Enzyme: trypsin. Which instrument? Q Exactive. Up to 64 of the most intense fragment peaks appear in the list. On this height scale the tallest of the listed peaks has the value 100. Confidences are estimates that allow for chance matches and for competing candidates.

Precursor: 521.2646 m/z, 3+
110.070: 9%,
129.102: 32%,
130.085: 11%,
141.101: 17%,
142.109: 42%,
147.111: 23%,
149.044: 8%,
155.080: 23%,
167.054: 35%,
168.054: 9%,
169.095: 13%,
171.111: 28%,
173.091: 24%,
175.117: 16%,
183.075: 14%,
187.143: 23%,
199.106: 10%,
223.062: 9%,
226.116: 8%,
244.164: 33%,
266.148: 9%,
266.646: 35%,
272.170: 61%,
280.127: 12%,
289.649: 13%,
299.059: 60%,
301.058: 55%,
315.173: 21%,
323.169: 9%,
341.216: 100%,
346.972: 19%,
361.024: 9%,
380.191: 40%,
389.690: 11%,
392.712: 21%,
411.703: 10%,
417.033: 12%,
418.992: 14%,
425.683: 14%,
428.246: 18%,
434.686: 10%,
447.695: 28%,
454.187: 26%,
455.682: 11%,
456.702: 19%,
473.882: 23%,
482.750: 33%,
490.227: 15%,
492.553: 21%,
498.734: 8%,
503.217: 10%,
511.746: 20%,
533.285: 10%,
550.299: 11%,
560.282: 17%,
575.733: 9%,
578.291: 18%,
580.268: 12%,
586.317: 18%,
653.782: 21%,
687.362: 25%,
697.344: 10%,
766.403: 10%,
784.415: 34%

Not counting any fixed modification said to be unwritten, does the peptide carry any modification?
Nope.

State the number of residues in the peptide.
It contains 17 residues.

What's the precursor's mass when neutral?
1560.772 Da, calculated as (m/z − 1.00728) × 3.

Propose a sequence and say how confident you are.
1. EAPPAGGPTPTSASPPK (confidence 0.99)

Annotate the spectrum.
129.102: y1-H2O+ | 130.085: y1-NH3+ | 147.111: y1+ | 171.111: y3++ | 173.091: a2+ | 183.075: b2-H2O+ | 226.116: int. PAG | 244.164: y2+ | 266.148: int. APP | 280.127: b3-H2O+ | 323.169: int. PPAG | 341.216: y3+ | 380.191: int. PPAGG | 392.712: y8++ | 428.246: y4+ | 580.268: b7+ | 586.317: y6+ | 687.362: y7+ | 766.403: y8-H2O+ | 784.415: y8+

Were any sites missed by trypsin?
Missed cleavages: none.